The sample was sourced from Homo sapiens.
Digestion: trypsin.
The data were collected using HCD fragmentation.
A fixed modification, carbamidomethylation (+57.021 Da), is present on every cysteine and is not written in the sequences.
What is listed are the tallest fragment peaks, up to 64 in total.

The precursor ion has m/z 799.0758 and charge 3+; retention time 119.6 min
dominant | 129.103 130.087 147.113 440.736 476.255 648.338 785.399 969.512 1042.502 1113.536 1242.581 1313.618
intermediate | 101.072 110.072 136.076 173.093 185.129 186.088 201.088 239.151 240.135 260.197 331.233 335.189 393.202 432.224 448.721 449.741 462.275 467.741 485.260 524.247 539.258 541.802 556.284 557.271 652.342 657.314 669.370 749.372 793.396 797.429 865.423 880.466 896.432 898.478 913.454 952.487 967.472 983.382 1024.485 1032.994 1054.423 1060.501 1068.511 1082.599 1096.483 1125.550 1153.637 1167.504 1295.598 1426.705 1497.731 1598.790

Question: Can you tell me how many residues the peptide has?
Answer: Residues: 22.

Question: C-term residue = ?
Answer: K = lysine.

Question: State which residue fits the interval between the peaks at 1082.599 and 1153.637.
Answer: A gap of 71.038 fits alanine (A), residue mass 71.037.

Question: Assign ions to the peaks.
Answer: {"101.072": "Imm-Q", "110.072": "Imm-H", "129.103": "y1-H2O", "130.087": "y1-NH3", "147.113": "y1", "173.093": "internal TA", "185.129": "internal AI", "186.088": "internal NA", "201.088": "internal AE", "239.151": "b2-H2O", "240.135": "b2-NH3", "260.197": "y2", "331.233": "y3", "335.189": "b6^2+", "393.202": "y7^2+", "440.736": "b8-H2O^2+", "448.721": "y8-NH3^2+", "449.741": "b8^2+", "462.275": "y4", "476.255": "b9-H2O^2+", "485.260": "b9^2+", "539.258": "b5-NH3", "541.802": "b10^2+", "556.284": "b5", "557.271": "y10^2+", "648.338": "y6", "652.342": "b6-NH3", "657.314": "y12^2+", "669.370": "b6", "749.372": "y14^2+", "785.399": "y7", "793.396": "precursor-NH3^3+", "797.429": "b7", "880.466": "b8-H2O", "896.432": "y8-NH3", "898.478": "b8", "913.454": "y8", "952.487": "b9-NH3", "967.472": "b18^2+", "969.512": "b9", "1024.485": "y9-H2O", "1032.994": "b19^2+", "1042.502": "y9", "1068.511": "b20^2+", "1082.599": "b10", "1113.536": "y10", "1125.550": "y21-NH3^2+", "1153.637": "b11", "1242.581": "y11", "1295.598": "y12-H2O", "1313.618": "y12", "1426.705": "y13", "1497.731": "y14", "1598.790": "y15"}

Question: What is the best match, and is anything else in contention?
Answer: KQNANLQTAIAEAEQHGEMALK
Estimated confidence: 0.99

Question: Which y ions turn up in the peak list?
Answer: y1, y2, y3, y4, y6, y7, y8, y9, y10, y11, y12, y13, y14 and y15.

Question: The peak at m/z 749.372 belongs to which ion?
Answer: mz=749.372; ion=y14^2+; description=the last 14 residues (AIAEAEQHGEMALK), charge 2+